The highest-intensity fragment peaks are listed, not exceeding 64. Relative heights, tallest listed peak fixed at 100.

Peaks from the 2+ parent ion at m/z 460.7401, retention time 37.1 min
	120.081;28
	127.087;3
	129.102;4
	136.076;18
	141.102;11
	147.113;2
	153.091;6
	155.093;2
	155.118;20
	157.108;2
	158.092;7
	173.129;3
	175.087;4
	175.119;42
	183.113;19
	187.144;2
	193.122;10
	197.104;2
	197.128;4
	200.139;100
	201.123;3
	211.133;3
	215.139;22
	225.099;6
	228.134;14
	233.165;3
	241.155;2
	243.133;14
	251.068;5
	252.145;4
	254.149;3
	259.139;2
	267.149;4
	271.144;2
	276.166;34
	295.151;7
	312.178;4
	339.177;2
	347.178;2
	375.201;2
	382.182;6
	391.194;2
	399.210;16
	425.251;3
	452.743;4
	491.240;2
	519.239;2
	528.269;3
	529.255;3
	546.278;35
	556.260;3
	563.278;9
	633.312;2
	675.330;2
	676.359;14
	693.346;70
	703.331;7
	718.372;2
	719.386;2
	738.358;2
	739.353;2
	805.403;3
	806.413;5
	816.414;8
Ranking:
- NIFFSHR: 95%
PTMs: none; Elemental formula: C43H61N13O10; Calculated monoisotopic mass: 919.4664 Da; Backbone bonds with an ion: 5 of 6; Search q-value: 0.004; From protein: Tryptophan--tRNA ligase, cytoplasmic (PTSG_04448, F2U8L2); Residues: 205-211; Observed mass: 919.466 Da; Stretches of unproven order: N1-I2
Fragment annotation:
175.119 y1+
312.178 y2+
399.210 y3+
546.278 y4+
693.346 y5+
347.178 y5++
228.134 b2+
375.201 b3+
157.108 y1-H2O+
158.092 y1-NH3+
295.151 y2-NH3+
382.182 y3-NH3+
528.269 y4-H2O+
529.255 y4-NH3+
675.330 y5-H2O+
200.139 a2+
197.104 int(SH-CO)
225.099 int(SH)
120.081 immonium F
Probably co-isolated: LELTADTR [z=2] - b2+ 243.133, y2+ 276.166, y3+ 391.194, y5+ 563.278, y6+ 676.359, y7+ 805.403

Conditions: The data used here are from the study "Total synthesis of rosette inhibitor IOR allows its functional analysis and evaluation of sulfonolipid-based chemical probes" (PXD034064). The peptides come from proteins digested with trypsin.